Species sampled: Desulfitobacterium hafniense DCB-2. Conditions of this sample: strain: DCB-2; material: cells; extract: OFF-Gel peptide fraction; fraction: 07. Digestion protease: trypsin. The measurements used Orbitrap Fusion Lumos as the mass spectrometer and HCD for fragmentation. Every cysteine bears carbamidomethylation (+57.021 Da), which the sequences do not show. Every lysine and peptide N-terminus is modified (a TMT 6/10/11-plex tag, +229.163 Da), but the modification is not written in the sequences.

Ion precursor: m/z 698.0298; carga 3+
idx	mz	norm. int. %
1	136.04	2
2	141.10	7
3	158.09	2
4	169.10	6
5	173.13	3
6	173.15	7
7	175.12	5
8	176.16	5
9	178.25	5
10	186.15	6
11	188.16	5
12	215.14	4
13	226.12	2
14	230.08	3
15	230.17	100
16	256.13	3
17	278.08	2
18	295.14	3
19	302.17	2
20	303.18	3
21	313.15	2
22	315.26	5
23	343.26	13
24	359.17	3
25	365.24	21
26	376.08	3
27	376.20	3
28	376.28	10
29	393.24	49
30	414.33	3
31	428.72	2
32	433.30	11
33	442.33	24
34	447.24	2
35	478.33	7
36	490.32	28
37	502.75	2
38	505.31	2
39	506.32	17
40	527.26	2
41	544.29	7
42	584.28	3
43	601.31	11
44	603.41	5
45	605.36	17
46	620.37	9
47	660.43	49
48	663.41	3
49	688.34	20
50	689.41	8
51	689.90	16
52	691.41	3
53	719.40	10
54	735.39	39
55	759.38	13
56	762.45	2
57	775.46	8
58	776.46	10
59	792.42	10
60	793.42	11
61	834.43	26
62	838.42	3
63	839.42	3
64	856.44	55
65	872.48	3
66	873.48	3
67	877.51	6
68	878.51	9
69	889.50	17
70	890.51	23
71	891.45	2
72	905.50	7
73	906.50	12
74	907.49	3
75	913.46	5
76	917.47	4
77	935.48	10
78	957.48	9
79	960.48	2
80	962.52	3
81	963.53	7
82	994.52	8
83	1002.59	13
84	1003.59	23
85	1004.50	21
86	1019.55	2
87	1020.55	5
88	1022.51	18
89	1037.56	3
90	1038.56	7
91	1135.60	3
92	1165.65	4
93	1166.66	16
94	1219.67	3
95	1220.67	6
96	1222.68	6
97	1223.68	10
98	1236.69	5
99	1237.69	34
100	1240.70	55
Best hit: LVM(diox)NDTSITPASGPAGGSR, highly likely, 90%
PTMs: dioxidation on M3
Precursor error: +9.9 ppm
Bond coverage: 16 of 18
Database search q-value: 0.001
Protein: Aldehyde oxidase and xanthine dehydrogenase molybdopterin binding (Dhaf_3146, B8G1B6)
Protein positions: 681-699
Residues whose order the peaks leave open: G16-S18
Ions assigned:
* 158.09 = y_1-NH3
* 175.12 = y_1
* 226.12 = internal-GPA
* 230.17 = cleaved tag
* 256.13 = internal-PAS
* 302.17 = internal-TSI
* 313.15 = internal-PASG
* 315.26 = a_1
* 343.26 = b_1
* 359.17 = y_4-NH3
* 376.20 = y_4
* 414.33 = a_2
* 428.72 = y_10++
* 442.33 = b_2
* 447.24 = y_5
* 527.26 = y_6-NH3
* 544.29 = y_6
* 584.28 = y_7-NH3
* 601.31 = y_7
* 605.36 = b_3
* 688.34 = y_8
* 691.41 = a_4
* 719.40 = b_4
* 759.38 = y_9
* 834.43 = b_5
* 838.42 = y_10-H2O
* 839.42 = y_10-NH3
* 856.44 = y_10
* 907.49 = a_6
* 917.47 = b_6-H2O
* 935.48 = b_6
* 957.48 = y_11
* 994.52 = a_7
* 1004.50 = b_7-H2O
* 1022.51 = b_7
* 1135.60 = b_8